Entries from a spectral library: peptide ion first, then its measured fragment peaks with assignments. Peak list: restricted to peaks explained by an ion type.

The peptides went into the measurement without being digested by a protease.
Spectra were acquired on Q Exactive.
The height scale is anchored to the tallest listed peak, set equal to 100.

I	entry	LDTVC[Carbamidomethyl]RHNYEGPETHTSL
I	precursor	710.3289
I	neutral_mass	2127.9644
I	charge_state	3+
Product m/z | norm. int. | Ion
---: | ---: | ---:
498.738 | 100.0 | b8++
580.268 | 77.4 | b9++
229.118 | 60.9 | b2
644.790 | 60.2 | b10++
841.406 | 40.1 | y8
827.870 | 37.2 | b14-H2O++
201.123 | 26.7 | a2
312.155 | 26.6 | b3-H2O
457.239 | 25.6 | y4
673.299 | 25.3 | b11++
441.718 | 23.8 | b7++
330.166 | 20.5 | b3
219.134 | 15.9 | y2
//
Chance of being right: 0.99

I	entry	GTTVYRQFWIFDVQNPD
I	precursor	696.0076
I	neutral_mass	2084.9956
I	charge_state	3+
Product m/z | norm. int. | Ion
---: | ---: | ---:
231.098 | 100.0 | y2
1139.565 | 19.8 | b9
159.092 | 18.3 | imm. W
953.487 | 15.5 | b8
1514.746 | 12.4 | b12
1252.645 | 11.7 | b10
376.187 | 11.7 | internal IFD
925.489 | 11.2 | a8
242.114 | 8.7 | b3-H2O
1111.568 | 8.2 | a9
345.141 | 8.1 | y3
228.134 | 4.5 | internal VQ
1224.653 | 4.4 | a10
362.171 | 4.3 | internal FDV
263.103 | 4.2 | internal FD
328.114 | 4.0 | y3-NH3
678.357 | 3.3 | b6
341.181 | 3.0 | b4-H2O
806.417 | 2.9 | b7
203.103 | 2.8 | internal TT
235.108 | 1.9 | internal FD-CO
//
Chance of being right: 0.99